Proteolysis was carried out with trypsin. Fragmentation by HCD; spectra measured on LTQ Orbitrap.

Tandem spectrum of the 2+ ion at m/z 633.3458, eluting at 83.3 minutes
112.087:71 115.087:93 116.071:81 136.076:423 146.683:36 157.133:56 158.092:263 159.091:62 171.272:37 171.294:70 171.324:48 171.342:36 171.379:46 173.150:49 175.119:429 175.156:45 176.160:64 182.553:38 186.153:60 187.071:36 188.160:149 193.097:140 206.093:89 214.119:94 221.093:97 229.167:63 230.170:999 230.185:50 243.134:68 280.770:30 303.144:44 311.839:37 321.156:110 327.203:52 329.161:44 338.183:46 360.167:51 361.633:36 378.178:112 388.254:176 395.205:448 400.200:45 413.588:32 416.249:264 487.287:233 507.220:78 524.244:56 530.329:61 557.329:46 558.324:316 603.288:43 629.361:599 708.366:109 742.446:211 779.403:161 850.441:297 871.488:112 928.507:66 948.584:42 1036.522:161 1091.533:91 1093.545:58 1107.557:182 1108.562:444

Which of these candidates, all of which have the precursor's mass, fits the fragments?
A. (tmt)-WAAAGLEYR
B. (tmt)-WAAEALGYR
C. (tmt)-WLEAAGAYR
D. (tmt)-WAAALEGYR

Answer: D
Matching the b and y ions to the spectrum gives 10 for A, 11 for B, 5 for C and 14 for D.

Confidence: very high, 99%
Matched peaks: tag ion 230.170; b4 629.361; y3 395.205; y1 175.119; immonium Y 136.076; b3 558.324; y8 850.441; b1 416.249; y1-NH3 158.092; b2 487.287; b5 742.446; a1 388.254; y7 779.403; internal GY-CO 193.097; b6 871.488; y3-NH3 378.178; y2-NH3 321.156; y6 708.366; internal GY 221.093; internal AAA 214.119; y4-NH3 507.220; immonium R-NH3 112.087; internal LE 243.134; b7 928.507; immonium W 159.091; a3 530.329; y4 524.244; internal AAAL 327.203; y2 338.183; internal EG 187.071